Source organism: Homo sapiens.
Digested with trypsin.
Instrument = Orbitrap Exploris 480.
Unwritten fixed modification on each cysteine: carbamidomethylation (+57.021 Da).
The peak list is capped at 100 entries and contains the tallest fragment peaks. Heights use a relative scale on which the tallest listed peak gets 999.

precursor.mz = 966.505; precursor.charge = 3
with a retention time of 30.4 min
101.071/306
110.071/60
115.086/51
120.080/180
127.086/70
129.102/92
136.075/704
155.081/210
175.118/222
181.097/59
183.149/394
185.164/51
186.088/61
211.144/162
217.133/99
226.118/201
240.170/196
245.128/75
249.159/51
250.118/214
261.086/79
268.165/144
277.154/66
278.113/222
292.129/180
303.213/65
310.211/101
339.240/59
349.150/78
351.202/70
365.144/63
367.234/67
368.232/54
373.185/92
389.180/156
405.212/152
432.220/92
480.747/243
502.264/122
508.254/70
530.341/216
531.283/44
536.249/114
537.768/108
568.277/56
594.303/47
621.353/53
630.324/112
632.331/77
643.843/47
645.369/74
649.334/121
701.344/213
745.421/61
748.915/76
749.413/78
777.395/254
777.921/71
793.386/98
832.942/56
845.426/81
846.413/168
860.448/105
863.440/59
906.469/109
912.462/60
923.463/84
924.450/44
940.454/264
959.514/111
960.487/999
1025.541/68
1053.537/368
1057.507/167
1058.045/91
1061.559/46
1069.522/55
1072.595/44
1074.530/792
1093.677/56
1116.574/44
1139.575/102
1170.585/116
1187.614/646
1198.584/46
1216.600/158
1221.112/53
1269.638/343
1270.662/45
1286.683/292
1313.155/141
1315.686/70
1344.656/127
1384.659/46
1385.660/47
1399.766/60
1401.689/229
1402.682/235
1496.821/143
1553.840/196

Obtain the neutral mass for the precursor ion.
In daltons, 2896.493, from (m/z − 1.00728) × 3.

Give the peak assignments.
y1	175.118
y2	303.213
y4	530.341
y5	645.369
y6	863.440
y6^2	432.220
y7	960.487
y7^2	480.747
y8	1074.530
y8^2	537.768
y9	1187.614
y10	1286.683
y10^2	643.843
y11	1399.766
y12	1496.821
y12^2	748.915
y13	1553.840
b2	245.128
b3	373.185
b4	536.249
b5	649.334
b6	777.395
b7	940.454
b8	1053.537
b9	1216.600
b10	1344.656
b11	1401.689
y6-H2O	845.426
y6-NH3	846.413
y8-NH3	1057.507
y9-NH3	1170.585
y14-NH3^2	832.942
y18-NH3^2	1116.574
b9-H2O	1198.584
b11-NH3	1384.659
a2	217.133
a4	508.254
a7	912.462
a8	1025.541
GP-CO internal	127.086
GP internal	155.081
PI-CO internal	183.149
QG internal	186.088
PI internal	211.144
PQ internal	226.118
YL-CO internal	249.159
GPI internal	268.165
YL internal	277.154
QY internal	292.129
PIV internal	310.211
YQG internal	349.150
GPIV internal	367.234
PQY internal	389.180
QYL internal	405.212
PQYL internal	502.264
YLQY internal	568.277
PQYLQ internal	630.324
PQYLQY internal	793.386
immonium Q	101.071
immonium F	120.080
immonium Y	136.075
y12^2 M+1	749.413
b11-NH3 M+1	1385.660
b11 M+1	1402.682

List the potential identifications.
FPQYLQYLYQGPIVLNPW[+31.9898]DQVKR 0.85 / none of these 0.15

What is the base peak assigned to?
m/z 960.487 is due to y7, that is, the last 7 residues (PWDQVKR), charge 1+.

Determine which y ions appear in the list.
y1, y2, y4, y5, y6, y7, y8, y9, y10, y11, y12 and y13.